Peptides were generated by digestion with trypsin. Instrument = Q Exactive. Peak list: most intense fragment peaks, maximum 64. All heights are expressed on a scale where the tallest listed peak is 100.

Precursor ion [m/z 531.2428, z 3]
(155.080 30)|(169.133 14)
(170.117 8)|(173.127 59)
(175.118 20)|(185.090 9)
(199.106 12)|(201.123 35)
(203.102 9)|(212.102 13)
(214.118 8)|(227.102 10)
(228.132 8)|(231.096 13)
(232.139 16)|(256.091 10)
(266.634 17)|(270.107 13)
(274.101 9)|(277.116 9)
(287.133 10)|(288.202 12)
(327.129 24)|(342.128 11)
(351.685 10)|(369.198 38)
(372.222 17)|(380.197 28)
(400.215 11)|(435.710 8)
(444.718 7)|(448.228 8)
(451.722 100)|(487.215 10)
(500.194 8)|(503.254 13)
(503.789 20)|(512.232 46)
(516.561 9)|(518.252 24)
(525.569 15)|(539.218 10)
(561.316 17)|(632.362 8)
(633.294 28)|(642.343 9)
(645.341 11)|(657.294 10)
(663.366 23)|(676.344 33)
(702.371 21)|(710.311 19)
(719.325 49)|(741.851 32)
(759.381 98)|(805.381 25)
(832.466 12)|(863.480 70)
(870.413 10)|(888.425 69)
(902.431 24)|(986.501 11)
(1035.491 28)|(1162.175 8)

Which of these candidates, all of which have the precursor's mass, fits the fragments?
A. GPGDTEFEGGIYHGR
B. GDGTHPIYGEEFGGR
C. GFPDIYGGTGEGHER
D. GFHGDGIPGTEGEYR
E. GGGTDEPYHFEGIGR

Select A (GPGDTEFEGGIYHGR). b and y ions that find a matching peak: 18 for A, 2 for B, 1 for C, 1 for D and 2 for E.

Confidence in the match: very high, 99%
Assignments: 175.12: y1; 232.14: y2; 369.20: y3; 266.63: y4 2+; 645.34: y5; 702.37: y6; 351.69: y6 2+; 759.38: y7; 380.20: y7 2+; 888.43: y8; 444.72: y8 2+; 1035.49: y9; 518.25: y9 2+; 633.29: y11 2+; 719.33: y13 2+; 512.23: y14 3+; 155.08: b2; 212.10: b3; 327.13: b4; 870.41: y8-H2O; 435.71: y8-H2O 2+; 710.31: y13-H2O 2+; 525.57: precursor-NH3 3+; 203.10: int(TE-CO); 228.13: int(GGI); 231.10: int(TE); 256.09: int(GDT-H2O); 270.11: int(PGD); 274.10: int(GDT); 277.12: int(EF)
Likely co-fragmented peptide: ASPEDIAAMR (2+, m/z 530.76): 500.19: b5; 561.32: y5; 676.34: y6; 805.38: y7; 902.43: y8